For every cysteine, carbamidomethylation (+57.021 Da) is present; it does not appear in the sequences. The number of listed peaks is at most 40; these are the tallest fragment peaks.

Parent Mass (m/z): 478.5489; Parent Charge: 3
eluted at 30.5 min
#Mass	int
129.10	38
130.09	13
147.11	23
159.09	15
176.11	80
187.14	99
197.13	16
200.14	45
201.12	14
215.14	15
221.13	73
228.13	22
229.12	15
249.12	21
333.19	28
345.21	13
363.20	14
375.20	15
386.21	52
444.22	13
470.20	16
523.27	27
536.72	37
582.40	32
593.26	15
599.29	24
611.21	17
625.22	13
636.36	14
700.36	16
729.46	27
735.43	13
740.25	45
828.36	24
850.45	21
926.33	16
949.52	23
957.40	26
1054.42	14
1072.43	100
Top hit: FTIDENDHEWK [very strong, 99%]
Elemental formula: C64H88N16O22 | Calculated mass: 1432.6259 Da | Bond coverage: 7 of 10 | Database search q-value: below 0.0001 | Organism: Saccharomyces cerevisiae | Observed mass: 1432.625 Da
Peak annotations: [(1072.43, "y8"), (221.13, "a2"), (129.10, "y1-H2O"), (536.72, "y8++"), (333.19, "y2"), (957.40, "y7"), (599.29, "y4"), (828.36, "y6"), (147.11, "y1"), (249.12, "b2"), (470.20, "y7-H2O++"), (159.09, "W immonium"), (593.26, "y9++"), (1054.42, "y8-H2O"), (130.09, "y1-NH3"), (444.22, "y3-H2O")]

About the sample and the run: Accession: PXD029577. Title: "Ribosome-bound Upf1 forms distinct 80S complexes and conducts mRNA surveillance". The specimen is from Saccharomyces cerevisiae. Enzyme: trypsin.